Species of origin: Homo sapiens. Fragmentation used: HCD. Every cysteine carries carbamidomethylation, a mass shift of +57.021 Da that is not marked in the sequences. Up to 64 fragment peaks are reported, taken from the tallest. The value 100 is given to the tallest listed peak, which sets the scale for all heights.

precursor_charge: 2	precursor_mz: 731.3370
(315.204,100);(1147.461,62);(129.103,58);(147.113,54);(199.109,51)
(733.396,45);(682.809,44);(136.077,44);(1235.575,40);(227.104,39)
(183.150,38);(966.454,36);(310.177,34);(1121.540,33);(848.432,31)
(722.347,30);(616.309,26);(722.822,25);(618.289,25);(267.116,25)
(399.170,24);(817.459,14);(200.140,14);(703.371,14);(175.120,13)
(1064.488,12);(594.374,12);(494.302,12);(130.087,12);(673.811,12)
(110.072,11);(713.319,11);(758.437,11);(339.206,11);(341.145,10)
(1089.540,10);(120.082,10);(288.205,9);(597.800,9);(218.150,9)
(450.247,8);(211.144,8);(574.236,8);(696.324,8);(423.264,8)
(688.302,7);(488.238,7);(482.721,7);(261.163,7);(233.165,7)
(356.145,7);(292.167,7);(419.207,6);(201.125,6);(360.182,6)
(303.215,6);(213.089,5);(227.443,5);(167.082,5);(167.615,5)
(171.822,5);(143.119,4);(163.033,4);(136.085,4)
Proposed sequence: PENGTDDFRDPAK
Posterior probability: 99%
Elemental formula: C61H92N18O24
Monoisotopic mass: 1460.6532 Da
Mass error: +4.3 ppm
Cleavages seen: 9 of 12
Species: Homo sapiens
Neutral mass: 1460.659 Da
Residues whose order the peaks leave open: T5-D6, F8-D10
Matched peaks:
| m/z | ion |
|---|---|
| 120.082 | immonium F |
| 129.103 | y1-H2O |
| 130.087 | y1-NH3 |
| 147.113 | y1 |
| 199.109 | a2 |
| 200.140 | y2-H2O |
| 201.125 | y2-NH3 |
| 213.089 | int. DP |
| 218.150 | y2 |
| 227.104 | b2 |
| 315.204 | y3 |
| 341.145 | b3 |
| 419.207 | int. DFR |
| 574.236 | b10++ |
| 618.289 | y11++ |
| 673.811 | y12-H2O++ |
| 682.809 | y12++ |
| 722.822 | p-NH3++ |
| 733.396 | y6 |
| 848.432 | y7 |
| 1064.488 | y9 |
| 1121.540 | y10 |
| 1147.461 | b10 |
| 1235.575 | y11 |